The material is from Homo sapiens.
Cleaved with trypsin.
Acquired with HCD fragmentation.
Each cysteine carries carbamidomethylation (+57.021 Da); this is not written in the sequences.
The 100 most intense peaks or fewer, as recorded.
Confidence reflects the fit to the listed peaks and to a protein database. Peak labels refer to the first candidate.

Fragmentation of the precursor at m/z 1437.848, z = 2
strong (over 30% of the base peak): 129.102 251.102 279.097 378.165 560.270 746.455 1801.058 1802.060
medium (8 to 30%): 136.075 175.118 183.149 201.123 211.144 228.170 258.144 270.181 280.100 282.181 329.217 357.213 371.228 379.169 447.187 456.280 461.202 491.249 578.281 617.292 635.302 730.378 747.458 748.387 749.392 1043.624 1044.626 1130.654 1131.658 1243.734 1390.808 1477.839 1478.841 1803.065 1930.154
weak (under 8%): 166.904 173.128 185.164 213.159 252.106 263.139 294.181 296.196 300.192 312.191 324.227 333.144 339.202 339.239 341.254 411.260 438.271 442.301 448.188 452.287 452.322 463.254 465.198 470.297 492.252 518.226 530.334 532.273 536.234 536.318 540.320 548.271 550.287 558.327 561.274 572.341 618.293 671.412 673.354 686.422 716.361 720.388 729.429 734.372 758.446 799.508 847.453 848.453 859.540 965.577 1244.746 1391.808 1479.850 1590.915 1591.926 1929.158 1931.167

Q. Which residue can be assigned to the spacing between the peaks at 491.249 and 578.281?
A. Gap: 87.032 | Match: serine (S) | Residue mass: 87.032

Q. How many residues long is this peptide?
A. It contains 26 residues.

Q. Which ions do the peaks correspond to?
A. y1+ at 175.12, y4+ at 536.32, y6+ at 746.46, y7+ at 859.54, y9+ at 1043.62, y10+ at 1130.65, y11+ at 1243.73, y12+ at 1390.81, y13+ at 1477.84, y14+ at 1590.92, y16+ at 1801.06, y17+ at 1929.16, b2+ at 279.10, b3+ at 378.17, b4+ at 491.25, b5+ at 578.28, b7+ at 748.39, b8+ at 847.45, y6-NH3+ at 729.43, b5-H2O+ at 560.27, b6-H2O+ at 673.35, b7-H2O+ at 730.38, a2+ at 251.10, a4+ at 463.25, a5+ at 550.29, a7+ at 720.39, internal-IS-CO at 173.13, internal-PL-CO at 183.15, internal-VI-CO at 185.16, internal-IS at 201.12, internal-PL at 211.14, internal-VI at 213.16, internal-VK at 228.17, internal-SLG at 258.14, internal-YV at 263.14, internal-LGV at 270.18, internal-VIS-H2O at 282.18, internal-PIT-H2O at 294.18, internal-VIS at 300.19, internal-PIT at 312.19, internal-PLL at 324.23, internal-KPL at 339.24, internal-SLGV at 357.21, internal-ISLG at 371.23, internal-PLLS at 411.26, internal-KPLL at 452.32, internal-PLLSF at 558.33, internal-PITFL at 572.34, internal-PLLSFI at 671.41, Y immonium at 136.08, a2+ M+1 at 252.11, b2+ M+1 at 280.10, b3+ M+1 at 379.17, b4+ M+1 at 492.25, b5-H2O+ M+1 at 561.27, y6+ M+1 at 747.46, b7+ M+1 at 749.39, b8+ M+1 at 848.45, y9+ M+1 at 1044.63, y10+ M+1 at 1131.66, y11+ M+1 at 1244.75, y12+ M+1 at 1391.81, y13+ M+1 at 1478.84, y13+ M+2 at 1479.85, y14+ M+1 at 1591.93, y16+ M+1 at 1802.06, y16+ M+2 at 1803.07, y17+ M+1 at 1930.15, y17+ M+2 at 1931.17

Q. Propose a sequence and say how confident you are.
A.
* DYVISLGVVKPLLSFISPSIPITFLR: almost certain, 99%

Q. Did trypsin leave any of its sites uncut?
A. It has none.

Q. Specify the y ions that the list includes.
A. y1, y4, y6, y7, y9, y10, y11, y12, y13, y14, y16 and y17.